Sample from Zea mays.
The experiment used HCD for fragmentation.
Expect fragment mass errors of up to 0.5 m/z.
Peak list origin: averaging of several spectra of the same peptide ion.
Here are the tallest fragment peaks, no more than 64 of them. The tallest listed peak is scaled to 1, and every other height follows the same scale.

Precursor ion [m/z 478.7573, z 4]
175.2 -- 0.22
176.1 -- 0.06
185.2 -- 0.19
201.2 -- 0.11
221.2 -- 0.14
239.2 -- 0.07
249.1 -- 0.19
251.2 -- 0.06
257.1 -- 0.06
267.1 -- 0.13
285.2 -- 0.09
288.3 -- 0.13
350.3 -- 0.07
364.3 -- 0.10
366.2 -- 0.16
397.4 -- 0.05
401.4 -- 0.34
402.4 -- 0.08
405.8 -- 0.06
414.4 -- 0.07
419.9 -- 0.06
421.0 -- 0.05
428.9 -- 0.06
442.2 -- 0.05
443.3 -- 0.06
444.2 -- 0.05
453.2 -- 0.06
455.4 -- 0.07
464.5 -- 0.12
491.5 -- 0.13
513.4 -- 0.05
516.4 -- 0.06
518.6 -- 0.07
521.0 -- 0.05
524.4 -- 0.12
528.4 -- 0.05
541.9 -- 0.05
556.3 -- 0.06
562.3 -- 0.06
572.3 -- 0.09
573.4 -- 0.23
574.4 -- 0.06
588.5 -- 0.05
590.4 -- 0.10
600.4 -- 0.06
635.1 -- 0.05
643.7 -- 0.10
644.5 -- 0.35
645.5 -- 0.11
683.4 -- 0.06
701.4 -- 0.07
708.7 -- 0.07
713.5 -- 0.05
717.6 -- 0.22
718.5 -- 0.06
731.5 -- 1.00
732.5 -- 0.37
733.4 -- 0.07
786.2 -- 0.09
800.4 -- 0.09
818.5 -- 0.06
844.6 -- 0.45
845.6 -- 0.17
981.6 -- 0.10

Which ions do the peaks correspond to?
175.2 is y1, 288.3 is y2, 401.4 is y3, 201.2 is y3²⁺, 516.4 is y4, 573.4 is y5, 644.5 is y6, 731.5 is y7, 366.2 is y7²⁺, 844.6 is y8, 981.6 is y9, 491.5 is y9²⁺, 541.9 is y10²⁺, 643.7 is y12²⁺, 717.6 is y13²⁺, 786.2 is y14²⁺, 524.4 is y14³⁺, 683.4 is b6, 556.3 is y5-NH3, 713.5 is y7-H2O, 185.2 is a2, 402.4 is y3 iso1, 574.4 is y5 iso1, 645.5 is y6 iso1, 732.5 is y7 iso1, 845.6 is y8 iso1

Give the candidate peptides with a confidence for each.
IVEHFGFTHLSAGDLLR
How sure: confident, 99%